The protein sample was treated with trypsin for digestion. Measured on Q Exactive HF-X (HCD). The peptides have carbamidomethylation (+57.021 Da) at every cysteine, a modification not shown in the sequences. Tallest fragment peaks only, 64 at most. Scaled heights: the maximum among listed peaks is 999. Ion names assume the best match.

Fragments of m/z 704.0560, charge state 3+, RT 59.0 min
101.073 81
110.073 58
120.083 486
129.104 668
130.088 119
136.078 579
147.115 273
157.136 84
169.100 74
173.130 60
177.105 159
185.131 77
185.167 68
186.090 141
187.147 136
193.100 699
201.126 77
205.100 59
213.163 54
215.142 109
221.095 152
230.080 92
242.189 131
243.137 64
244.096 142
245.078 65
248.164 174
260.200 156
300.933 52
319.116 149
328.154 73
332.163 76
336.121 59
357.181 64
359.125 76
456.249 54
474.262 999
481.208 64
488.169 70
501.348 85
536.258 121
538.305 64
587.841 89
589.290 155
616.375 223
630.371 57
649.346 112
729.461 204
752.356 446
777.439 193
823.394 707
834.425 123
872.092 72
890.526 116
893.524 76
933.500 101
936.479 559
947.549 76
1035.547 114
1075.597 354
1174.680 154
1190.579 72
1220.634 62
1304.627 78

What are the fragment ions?
147.115: y1 +K, 248.164: y2 +T, 474.262: y4 +PE, 589.290: y5 +D, 752.356: y6 +Y, 823.394: y7 +A, 936.479: y8 +L, 1035.547: y9 +V, 1220.634: y11 +GQ, 242.189: b2 +KI, 630.371: b6, 777.439: b7 +F, 890.526: b8 +I, 947.549: b9 +G, 538.305: b10²⁺ +Q, 1174.680: b11 +V, 587.841: b11²⁺, 129.104: y1-H2O, 130.088: y1-NH3, 456.249: y4-H2O, 157.136: LA-CO internal, 169.100: PA internal, 177.105: GF-CO internal, 185.131: LA internal, 185.167: VL-CO internal, 186.090: GQ internal, 193.100: YG-CO internal, 205.100: GF internal, 213.163: VL internal, 221.095: YG internal, 328.154: PET internal, 332.163: PAY internal, 536.258: PAYGF internal, 649.346: PAYGFI internal, 101.073: Imm-Q, 120.083: Imm-F, 136.078: Imm-Y

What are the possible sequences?
KIPAYGFIGQVLAYDPETK - 99%

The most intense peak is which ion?
m/z 474.262, ion y4, the last 4 residues (PETK), charge 1+.